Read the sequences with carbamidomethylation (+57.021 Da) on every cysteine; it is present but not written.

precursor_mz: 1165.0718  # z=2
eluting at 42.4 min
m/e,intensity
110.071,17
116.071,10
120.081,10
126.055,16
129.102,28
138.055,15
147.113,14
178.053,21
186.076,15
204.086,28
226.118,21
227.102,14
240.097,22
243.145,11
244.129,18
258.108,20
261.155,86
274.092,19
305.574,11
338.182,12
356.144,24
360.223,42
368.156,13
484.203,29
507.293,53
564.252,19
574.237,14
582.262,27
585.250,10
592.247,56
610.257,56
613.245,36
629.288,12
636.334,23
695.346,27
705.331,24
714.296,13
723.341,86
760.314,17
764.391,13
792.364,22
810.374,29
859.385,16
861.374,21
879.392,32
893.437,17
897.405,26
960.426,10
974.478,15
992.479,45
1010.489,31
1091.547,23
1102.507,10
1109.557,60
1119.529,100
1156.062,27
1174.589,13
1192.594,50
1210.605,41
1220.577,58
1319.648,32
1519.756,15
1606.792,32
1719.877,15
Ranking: {"EQQSHLSSIVTPEEQEFVNK": "99%"}
Formula: C100H157N27O37
Precursor mass error: +2.4 ppm
Backbone bonds with an ion: 15 of 19
Source protein: Aggrecan core protein (Acan, Q61282)
Interpreted peaks:
ion	m/z
immonium H	110.071
immonium F	120.081
y1-H2O	129.102
y1	147.113
int PE	227.102
b2-H2O	240.097
y2-H2O	243.145
y2-NH3	244.129
b2	258.108
y2	261.155
int SHL	338.182
int PEE	356.144
y3	360.223
b3-H2O	368.156
int PEEQ	484.203
y4	507.293
a5	582.262
b5-H2O	592.247
b5	610.257
int PEEQE	613.245
y5	636.334
a6	695.346
b6-H2O	705.331
b6	723.341
int PEEQEF	760.314
y6	764.391
b7-H2O	792.364
b7	810.374
b8-H2O	879.392
y7	893.437
b8	897.405
b9-H2O	992.479
b9	1010.489
b10-H2O	1091.547
y9-NH3	1102.507
b10	1109.557
y9	1119.529
prec-H2O^2+	1156.062
b11-H2O	1192.594
b11	1210.605
y10	1220.577
y11	1319.648
y13	1519.756
y14	1606.792
y15	1719.877

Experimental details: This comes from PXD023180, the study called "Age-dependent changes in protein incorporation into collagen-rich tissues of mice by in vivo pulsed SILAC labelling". Sample from Mus musculus. Experimental condition: treatment: pulsed SILAC heavy lysine diet. Proteins were subjected to digestion with trypsin. Note that fragmentation was by HCD.